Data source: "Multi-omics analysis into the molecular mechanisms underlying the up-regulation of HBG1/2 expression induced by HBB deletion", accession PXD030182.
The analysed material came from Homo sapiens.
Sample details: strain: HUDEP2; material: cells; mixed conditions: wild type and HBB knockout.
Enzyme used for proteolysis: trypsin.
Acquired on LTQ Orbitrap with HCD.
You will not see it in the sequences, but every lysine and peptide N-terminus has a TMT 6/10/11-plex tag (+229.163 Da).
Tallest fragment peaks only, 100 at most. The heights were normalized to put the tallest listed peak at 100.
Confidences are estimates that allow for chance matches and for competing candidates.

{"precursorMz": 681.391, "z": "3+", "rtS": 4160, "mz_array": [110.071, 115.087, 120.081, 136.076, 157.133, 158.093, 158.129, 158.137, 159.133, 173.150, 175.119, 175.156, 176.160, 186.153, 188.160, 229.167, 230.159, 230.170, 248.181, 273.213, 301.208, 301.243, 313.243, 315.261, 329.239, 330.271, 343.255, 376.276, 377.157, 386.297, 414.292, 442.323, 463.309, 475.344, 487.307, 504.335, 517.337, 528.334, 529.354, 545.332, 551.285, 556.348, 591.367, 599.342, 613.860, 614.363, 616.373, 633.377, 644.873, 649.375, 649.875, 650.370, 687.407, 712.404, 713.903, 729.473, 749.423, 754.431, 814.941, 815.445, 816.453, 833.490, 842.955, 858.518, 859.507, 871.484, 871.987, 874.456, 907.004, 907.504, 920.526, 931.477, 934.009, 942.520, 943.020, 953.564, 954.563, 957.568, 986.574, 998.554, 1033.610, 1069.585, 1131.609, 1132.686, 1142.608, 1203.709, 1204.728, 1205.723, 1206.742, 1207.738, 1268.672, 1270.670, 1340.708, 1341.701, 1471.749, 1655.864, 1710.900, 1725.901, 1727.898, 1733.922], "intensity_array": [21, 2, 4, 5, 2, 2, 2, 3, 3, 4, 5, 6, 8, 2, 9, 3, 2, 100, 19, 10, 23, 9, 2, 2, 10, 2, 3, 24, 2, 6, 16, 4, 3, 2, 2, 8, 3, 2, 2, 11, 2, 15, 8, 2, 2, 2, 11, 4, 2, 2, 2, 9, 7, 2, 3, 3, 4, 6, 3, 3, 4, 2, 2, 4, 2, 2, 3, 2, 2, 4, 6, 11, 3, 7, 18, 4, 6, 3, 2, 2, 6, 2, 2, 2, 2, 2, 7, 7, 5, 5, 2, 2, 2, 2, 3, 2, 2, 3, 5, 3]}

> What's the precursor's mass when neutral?
The expression (m/z − 1.00728) × 3 evaluates to 2041.151 Da.

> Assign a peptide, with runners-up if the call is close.
1. ALMAAEDKYSQK, secure

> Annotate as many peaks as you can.
136.076 imm(Y), 230.170 cleaved tag, 273.213 a1, 301.208 b1, 376.276 y1, 386.297 a2, 414.292 b2, 487.307 y2-NH3, 504.335 y2, 517.337 a3, 545.332 b3, 556.348 y5(2+), 591.367 y3, 613.860 y6(2+), 614.363 y6(2+) iso1, 616.373 b4, 644.873 b8(2+), 687.407 b5, 713.903 y8(2+), 749.423 y9(2+), 754.431 y4, 814.941 y10(2+), 815.445 y10(2+) iso1, 816.453 b6, 871.484 y11(2+), 871.987 y11(2+) iso1, 931.477 b7

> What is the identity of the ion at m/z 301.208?
m/z 301.208 represents b1, namely the first residue (A), charge 1+.